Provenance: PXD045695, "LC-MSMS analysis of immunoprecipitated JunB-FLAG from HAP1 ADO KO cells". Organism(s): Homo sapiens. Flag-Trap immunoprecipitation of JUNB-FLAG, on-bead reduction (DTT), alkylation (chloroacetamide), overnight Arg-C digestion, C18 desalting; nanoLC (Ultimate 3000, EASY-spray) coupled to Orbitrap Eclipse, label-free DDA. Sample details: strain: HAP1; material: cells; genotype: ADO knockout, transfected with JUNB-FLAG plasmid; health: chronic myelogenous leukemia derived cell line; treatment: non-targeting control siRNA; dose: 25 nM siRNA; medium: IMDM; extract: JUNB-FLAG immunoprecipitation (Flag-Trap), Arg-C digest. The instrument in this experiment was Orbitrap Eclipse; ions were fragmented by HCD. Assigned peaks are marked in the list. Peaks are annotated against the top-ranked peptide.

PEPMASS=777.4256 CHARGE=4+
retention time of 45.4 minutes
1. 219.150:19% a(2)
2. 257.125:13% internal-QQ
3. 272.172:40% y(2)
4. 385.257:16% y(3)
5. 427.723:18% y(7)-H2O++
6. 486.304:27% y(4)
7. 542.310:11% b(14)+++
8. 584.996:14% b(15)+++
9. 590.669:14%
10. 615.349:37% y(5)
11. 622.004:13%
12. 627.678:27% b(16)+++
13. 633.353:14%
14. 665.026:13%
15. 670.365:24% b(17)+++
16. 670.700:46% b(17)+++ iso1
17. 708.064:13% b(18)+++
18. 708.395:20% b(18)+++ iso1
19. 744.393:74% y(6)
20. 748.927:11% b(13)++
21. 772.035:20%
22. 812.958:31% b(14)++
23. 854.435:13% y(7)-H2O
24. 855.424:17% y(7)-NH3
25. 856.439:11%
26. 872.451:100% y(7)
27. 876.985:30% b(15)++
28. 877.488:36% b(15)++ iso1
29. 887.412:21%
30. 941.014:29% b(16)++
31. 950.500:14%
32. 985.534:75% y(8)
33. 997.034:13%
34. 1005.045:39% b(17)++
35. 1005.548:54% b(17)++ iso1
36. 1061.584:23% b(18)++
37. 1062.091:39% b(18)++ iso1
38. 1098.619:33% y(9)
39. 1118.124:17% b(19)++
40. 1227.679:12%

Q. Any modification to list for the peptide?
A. Nope.

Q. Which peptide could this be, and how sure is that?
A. VFATKMAKIHLQQQQQQLLQEETLPR
ID confidence: 99%
Runners-up: n/a